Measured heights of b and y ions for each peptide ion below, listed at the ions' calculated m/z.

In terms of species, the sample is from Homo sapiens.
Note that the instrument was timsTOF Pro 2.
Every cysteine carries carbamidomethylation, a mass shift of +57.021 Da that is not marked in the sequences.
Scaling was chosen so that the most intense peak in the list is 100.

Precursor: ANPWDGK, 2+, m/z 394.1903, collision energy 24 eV
204.134	90	y2
319.161	62	y3
469.219	36	b4
505.241	91	y4
602.293	100	y5
716.336	52	y6

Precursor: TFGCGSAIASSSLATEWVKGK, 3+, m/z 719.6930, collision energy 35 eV
249.123	22	b2
306.145	21	b3
332.229	31	y3
424.237	25	y7^2
431.298	20	y4
523.197	19	b5
603.330	22	y11^2
610.229	10	b6
617.377	11	y5
646.846	23	y12^2
681.266	11	b7
682.364	24	y13^2
738.906	24	y14^2
746.420	12	y6
774.425	14	y15^2
794.350	12	b8
817.941	29	y16^2
846.452	16	y17^2
847.467	18	y7
865.387	14	b9
918.504	43	y8
926.467	22	y18^2
952.419	17	b10
954.978	100	y19^2
1028.512	15	y20^2
1031.588	14	y9
1118.620	19	y10
1205.652	18	y11
1292.684	5	y12
1363.722	23	y13
1476.806	13	y14
1540.695	11	b16

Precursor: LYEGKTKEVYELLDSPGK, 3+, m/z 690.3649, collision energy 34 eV
277.155	71	b2
301.187	45	y3
388.219	30	y4
406.197	42	b3
463.219	15	b4
503.246	44	y5
524.787	82	b9^2
591.314	82	b5
616.330	54	y6
670.840	46	b11^2
692.361	46	b6
727.382	25	b12^2
729.414	64	y7
739.891	64	y13^2
803.938	56	y14^2
820.456	42	b7
832.449	47	y15^2
841.438	85	b14^2
858.457	58	y8
896.970	100	y16^2
949.499	51	b8
961.991	55	b17^2
978.502	50	y17^2
1021.520	46	y9
1048.567	65	b9
1120.589	49	y10
1211.631	36	b10
1606.869	30	y14

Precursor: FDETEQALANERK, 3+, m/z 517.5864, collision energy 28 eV
263.103	2	b2
273.653	20	y4^2
303.214	13	y2
309.172	10	y5^2
432.257	12	y3
465.262	10	y8^2
493.193	11	b4
529.783	41	y9^2
546.299	34	y4
580.307	20	y10^2
617.337	100	y5
622.235	18	b5
644.828	14	y11^2
702.342	54	y12^2
702.823	25	b12^2
730.421	12	y6
750.294	15	b6
801.458	30	y7
821.331	14	b7
929.516	22	y8
1058.559	13	y9
1159.607	11	y10

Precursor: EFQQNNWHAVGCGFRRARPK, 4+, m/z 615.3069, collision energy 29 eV
405.177	58	b3
471.304	83	y4
494.302	28	y8^2
533.235	53	b4
602.828	65	y10^2
687.880	81	y12^2
756.410	72	y13^2
761.321	50	b6
906.471	100	y15^2

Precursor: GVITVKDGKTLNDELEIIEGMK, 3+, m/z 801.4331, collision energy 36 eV
371.229	57	b4
449.771	27	b9^2
464.217	23	y4
556.837	85	b11^2
577.301	57	y5
613.859	59	b12^2
645.816	76	y11^2
690.385	45	y6
770.441	36	b8
792.436	81	b15^2
819.428	66	y7
845.440	90	y15^2
856.957	90	b16^2
898.536	43	b9
932.512	50	y8
967.001	100	y17^2
970.041	94	b18^2
1034.562	72	b19^2
1061.555	65	y9
1067.059	99	y19^2
1123.601	50	y20^2
1176.582	40	y10

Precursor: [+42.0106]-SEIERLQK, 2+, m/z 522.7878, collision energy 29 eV
259.092	54	b2
372.177	29	b3
501.219	28	b4
544.357	70	y4
673.399	100	y5
786.483	65	y6
898.463	29	b7
915.526	30	y7